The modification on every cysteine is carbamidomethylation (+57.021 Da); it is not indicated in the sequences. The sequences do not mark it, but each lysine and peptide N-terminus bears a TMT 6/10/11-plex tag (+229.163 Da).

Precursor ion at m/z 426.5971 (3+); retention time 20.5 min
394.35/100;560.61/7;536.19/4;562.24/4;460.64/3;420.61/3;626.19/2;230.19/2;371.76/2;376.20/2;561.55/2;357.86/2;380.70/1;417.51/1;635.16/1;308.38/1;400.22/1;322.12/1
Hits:
- RGSIVCK (confidence 90%)
Modified residues: only the fixed ones; Monoisotopic mass: 1276.7691 Da; Mass error: +0.3 ppm; Bonds covered: 1 of 6; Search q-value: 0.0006; Source protein: Phosphoribosyl pyrophosphate synthase-associated protein 1 (Prpsap1, Q9D0M1); Location: 110-116; Order not shown by the fragments: R1-V5, C6-K7
Ion assignments: 536.19 is y2, 420.61 is precursor-H2O(3+)

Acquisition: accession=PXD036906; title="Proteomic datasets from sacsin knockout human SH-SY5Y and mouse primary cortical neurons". The sample comes from Mus musculus. Proteolytic enzyme: trypsin. Fragmentation was carried out by CID. Fragment m/z values are accurate only to about 0.5.